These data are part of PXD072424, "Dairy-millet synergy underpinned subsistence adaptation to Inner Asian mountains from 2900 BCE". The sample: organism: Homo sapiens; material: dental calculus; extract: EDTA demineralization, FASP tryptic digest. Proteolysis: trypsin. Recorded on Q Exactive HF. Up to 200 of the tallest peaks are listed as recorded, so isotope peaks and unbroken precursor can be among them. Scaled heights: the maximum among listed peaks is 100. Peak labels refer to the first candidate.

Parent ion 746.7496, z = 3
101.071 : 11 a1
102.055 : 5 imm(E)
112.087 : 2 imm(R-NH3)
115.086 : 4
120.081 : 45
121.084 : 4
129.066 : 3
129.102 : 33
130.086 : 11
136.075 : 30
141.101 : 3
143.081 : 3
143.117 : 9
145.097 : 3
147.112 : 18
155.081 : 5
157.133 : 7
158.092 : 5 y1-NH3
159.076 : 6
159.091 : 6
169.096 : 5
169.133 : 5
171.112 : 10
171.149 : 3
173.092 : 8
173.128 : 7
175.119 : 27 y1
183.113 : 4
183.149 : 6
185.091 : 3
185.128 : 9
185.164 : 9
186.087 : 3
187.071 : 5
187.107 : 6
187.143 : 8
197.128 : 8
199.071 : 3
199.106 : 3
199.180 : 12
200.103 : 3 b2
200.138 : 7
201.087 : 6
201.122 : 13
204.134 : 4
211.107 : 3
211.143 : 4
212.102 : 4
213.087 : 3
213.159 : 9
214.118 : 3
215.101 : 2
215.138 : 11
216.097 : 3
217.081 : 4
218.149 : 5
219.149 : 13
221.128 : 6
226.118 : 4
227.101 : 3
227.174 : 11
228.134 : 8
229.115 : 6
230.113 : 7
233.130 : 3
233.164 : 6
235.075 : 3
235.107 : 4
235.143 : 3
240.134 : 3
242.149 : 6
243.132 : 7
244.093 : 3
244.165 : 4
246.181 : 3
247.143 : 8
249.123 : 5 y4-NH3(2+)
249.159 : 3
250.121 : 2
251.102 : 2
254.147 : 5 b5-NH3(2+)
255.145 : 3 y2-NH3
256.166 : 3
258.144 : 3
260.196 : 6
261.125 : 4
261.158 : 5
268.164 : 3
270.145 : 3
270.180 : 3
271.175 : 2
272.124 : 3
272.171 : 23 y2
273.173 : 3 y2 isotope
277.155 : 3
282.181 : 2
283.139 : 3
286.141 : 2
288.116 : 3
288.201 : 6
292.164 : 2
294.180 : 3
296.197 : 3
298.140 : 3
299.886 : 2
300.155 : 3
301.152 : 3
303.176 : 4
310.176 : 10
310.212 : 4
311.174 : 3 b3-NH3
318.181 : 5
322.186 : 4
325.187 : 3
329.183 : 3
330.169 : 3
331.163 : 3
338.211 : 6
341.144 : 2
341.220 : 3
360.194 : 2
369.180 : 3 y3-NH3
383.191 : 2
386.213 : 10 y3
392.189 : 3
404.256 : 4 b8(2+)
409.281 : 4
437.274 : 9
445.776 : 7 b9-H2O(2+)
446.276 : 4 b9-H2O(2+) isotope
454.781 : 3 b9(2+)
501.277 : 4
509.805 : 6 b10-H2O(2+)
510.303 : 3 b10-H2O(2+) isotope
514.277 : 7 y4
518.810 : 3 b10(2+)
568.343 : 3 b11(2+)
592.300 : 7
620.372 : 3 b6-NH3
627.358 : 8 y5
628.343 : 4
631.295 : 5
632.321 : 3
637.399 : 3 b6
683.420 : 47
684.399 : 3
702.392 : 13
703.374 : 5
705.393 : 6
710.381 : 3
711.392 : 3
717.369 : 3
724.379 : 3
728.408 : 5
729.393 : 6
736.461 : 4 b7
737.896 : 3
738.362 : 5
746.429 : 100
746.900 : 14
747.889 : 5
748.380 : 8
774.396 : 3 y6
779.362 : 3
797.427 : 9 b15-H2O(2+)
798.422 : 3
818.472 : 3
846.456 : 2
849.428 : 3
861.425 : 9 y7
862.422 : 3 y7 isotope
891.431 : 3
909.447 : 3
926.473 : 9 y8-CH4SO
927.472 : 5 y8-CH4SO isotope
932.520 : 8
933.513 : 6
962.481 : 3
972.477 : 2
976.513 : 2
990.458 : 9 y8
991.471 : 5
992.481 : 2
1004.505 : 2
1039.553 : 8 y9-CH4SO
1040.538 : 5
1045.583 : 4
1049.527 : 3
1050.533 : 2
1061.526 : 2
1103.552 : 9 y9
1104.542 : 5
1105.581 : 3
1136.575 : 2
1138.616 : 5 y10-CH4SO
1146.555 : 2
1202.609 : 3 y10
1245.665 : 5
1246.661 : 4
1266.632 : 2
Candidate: QAKPVIVATQVLESM(ox)IQNPR 0.99
Molecular formula: C97H168N28O30S
Calculated monoisotopic mass: 2237.2202 Da
Precursor mass error: +3.0 ppm
Explained intensity: 20%
Residues whose order the peaks leave open: Q1-A2, K3-I6